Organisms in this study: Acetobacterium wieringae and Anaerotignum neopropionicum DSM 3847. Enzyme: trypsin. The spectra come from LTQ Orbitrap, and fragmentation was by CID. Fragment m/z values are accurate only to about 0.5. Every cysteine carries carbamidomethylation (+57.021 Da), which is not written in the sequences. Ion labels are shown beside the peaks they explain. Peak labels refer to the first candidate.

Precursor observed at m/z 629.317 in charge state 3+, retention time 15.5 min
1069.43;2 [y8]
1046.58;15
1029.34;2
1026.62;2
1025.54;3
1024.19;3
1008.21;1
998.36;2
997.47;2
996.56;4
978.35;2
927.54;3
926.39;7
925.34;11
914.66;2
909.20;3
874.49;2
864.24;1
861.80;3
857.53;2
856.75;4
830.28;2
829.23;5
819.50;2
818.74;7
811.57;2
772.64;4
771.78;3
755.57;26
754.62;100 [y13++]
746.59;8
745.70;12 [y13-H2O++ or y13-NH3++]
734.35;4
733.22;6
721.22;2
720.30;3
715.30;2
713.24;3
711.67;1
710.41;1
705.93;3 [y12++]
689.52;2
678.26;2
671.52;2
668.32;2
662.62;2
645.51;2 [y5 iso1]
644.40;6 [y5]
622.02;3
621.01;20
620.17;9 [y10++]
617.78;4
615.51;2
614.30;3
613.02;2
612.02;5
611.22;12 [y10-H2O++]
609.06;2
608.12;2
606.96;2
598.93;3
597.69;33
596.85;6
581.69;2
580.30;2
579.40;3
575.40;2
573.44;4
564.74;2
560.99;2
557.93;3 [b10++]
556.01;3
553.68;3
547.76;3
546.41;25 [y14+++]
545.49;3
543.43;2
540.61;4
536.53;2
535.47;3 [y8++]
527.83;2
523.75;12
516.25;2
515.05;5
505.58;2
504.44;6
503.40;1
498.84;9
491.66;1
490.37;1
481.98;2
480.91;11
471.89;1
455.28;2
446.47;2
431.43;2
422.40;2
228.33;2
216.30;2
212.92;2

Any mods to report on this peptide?
No, nothing to report.

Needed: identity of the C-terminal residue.
Arginine (R)

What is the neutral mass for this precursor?
The value is 1884.929 Da, the product of (m/z − 1.00728) and 3.

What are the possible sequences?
{"YSKPGNGICHQVQIER": 0.99}

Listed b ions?
b10.

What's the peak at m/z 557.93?
m/z 557.93 is labelled b10++, which refers to the first 10 residues (YSKPGNGICH), charge 2+.

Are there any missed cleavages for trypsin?
The peptide contains none.

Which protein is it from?
Aconitate hydratase (LNN31_01775, A0ABY6HFN5, Acetobacterium wieringae), residues 92 to 107; it is shared, with other genes numbering 2.